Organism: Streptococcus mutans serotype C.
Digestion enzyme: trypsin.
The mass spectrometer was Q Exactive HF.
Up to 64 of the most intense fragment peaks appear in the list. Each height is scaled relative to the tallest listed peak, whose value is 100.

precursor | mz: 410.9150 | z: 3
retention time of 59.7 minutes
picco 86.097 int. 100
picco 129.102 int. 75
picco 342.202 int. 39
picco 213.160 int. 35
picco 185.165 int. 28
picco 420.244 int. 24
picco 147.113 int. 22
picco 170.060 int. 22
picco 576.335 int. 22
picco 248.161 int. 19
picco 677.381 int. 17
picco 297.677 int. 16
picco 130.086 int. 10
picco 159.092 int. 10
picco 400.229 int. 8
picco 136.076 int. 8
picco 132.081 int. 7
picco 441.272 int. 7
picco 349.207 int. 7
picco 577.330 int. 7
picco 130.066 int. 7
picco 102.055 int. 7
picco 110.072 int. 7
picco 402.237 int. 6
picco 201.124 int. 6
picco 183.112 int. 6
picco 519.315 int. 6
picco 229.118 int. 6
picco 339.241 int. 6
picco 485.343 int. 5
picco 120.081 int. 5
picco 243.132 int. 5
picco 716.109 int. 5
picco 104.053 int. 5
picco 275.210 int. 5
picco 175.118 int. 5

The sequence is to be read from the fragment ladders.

Precursor record: m/z 410.9150 | charge 3+ | neutral mass 1229.723 Da.

In the y series, reading runs from the C-terminus and begins at water plus a proton (19.018):
y1 147.113: +128.095 = K
y2 248.161: +101.048 = T
y3 349.207: +101.046 = T
y4 420.244: +71.037 = A
y5 519.315: +99.071 = V
y6 576.335: +57.020 = G
y7 677.381: +101.046 = T
The last y ion falls 553.35 short of MH+, which corresponds to unidentified residues

With a proton (1.007) as the starting point, the b ladder from the N-terminus reads:
b2 213.160: +212.153 = tentatively L/I + V, order unknown
b3 342.202: +129.042 = E
b4 441.272: +99.070 = V

The complement of y 677.381 lies 113.08 from b 441.272: L/I

These singly charged ions give only part of the sequence: <gap 212.153>EVLTGVATTK. Read L as L or I.

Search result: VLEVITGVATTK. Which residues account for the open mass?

VL weighs 212.152, for the gap of 212.153.
Peptide mass: 1229.723 Da (calculated).

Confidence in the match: near certain
Peak annotations: imm(L/I) 86.10; imm(E) 102.06; y(1)-H2O 129.10; y(1)-NH3 130.09; y(1) 147.11; a(2) 185.17; internal EV-CO 201.12; b(2) 213.16; internal EV 229.12; internal LE 243.13; y(2) 248.16; b(3) 342.20; y(3) 349.21; y(4)-H2O 402.24; y(4) 420.24; b(4) 441.27; y(5) 519.32; y(6) 576.34; y(7) 677.38